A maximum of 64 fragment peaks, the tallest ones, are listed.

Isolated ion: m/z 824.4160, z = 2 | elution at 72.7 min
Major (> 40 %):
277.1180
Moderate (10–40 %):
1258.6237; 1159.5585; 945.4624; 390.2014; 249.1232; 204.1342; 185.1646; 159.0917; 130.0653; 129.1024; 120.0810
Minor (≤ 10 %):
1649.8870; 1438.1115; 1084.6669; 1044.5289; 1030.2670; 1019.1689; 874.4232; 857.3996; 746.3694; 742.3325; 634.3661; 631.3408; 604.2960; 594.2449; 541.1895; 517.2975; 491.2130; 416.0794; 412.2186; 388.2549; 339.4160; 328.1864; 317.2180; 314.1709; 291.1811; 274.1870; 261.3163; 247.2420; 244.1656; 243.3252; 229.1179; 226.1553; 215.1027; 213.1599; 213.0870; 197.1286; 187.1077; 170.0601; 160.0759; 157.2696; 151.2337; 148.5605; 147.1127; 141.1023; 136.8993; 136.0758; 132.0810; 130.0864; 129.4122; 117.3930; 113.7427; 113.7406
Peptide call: FEIVDVAQDNEALGK
Confidence in the match: 99%
Chemical formula: C72H114N18O26; Theoretical neutral mass: 1646.8152 Da; Bonds covered: 13 of 14; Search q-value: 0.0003; Measured neutral mass: 1646.817 Da; Cleavage: one end was not made by the enzyme; Order taken from the database: F1-E2
Peak identities:
* 147.11 = y1 +K
* 204.13 = y2 +G
* 317.22 = y3 +L
* 388.25 = y4 +A
* 517.30 = y5 +E
* 631.34 = y6 +N
* 746.37 = y7 +D
* 874.42 = y8 +Q
* 945.46 = y9 +A
* 1044.53 = y10 +V
* 1159.56 = y11 +D
* 1258.62 = y12 +V
* 277.12 = b2 +FE
* 390.20 = b3 +I
* 604.30 = b5 +VD
* 129.10 = y1-H2O
* 130.09 = y1-NH3
* 187.11 = y2-NH3
* 857.40 = y8-NH3
* 249.12 = a2
* 185.16 = internal-IV-CO
* 213.16 = internal-IV
* 215.10 = internal-VD
* 314.17 = internal-VDV
* 328.19 = internal-IVD
* 120.08 = immonium F

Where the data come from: Protease for the digest: trypsin. The instrument was Q Exactive.